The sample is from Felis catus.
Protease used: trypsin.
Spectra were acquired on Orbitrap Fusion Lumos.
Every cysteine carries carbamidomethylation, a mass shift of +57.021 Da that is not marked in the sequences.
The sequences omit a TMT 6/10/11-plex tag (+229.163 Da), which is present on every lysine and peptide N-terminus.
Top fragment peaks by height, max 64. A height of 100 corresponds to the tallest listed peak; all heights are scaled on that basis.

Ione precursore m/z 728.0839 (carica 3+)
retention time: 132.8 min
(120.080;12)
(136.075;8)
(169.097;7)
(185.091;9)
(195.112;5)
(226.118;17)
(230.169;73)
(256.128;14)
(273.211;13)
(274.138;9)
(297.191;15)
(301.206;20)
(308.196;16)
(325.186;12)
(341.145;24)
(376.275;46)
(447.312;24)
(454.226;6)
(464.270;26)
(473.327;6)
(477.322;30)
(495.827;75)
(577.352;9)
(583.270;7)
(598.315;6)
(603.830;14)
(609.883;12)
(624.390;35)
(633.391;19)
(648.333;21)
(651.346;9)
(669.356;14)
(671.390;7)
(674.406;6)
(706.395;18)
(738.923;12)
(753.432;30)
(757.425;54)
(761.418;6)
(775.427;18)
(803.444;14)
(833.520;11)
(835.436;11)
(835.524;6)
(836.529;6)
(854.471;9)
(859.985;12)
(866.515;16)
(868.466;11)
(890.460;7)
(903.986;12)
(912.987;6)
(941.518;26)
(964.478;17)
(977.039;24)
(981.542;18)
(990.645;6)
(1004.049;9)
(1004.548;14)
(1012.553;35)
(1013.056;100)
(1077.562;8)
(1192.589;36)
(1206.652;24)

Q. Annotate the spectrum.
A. 376.275 -> y1 +K, 447.312 -> y2 +A, 633.391 -> y3 +W, 990.645 -> y4 +K, 495.827 -> y4++, 609.883 -> y6++ +LD, 674.406 -> y7++ +E, 738.923 -> y8++ +E, 803.444 -> y9++ +E, 859.985 -> y10++ +L, 941.518 -> y11++ +Y, 301.206 -> b1 +A, 464.270 -> b2 +Y, 577.352 -> b3 +L, 706.395 -> b4 +E, 835.436 -> b5 +E, 964.478 -> b6 +E, 1077.562 -> b7 +L, 1192.589 -> b8 +D, 775.427 -> b9++ +K, 868.466 -> b10++ +W, 903.986 -> b11++ +A, 273.211 -> a1, 136.075 -> imm(Y), 230.169 -> cleaved tag

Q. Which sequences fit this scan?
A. AYLEEELDKWAK 99%

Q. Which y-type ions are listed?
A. y1, y2, y3, y4, y6, y7, y8, y9, y10 and y11.

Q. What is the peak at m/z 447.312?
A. It is y2 at m/z 447.312: the last 2 residues (AK), charge 1+.

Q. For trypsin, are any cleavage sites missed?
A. 1, namely after K9.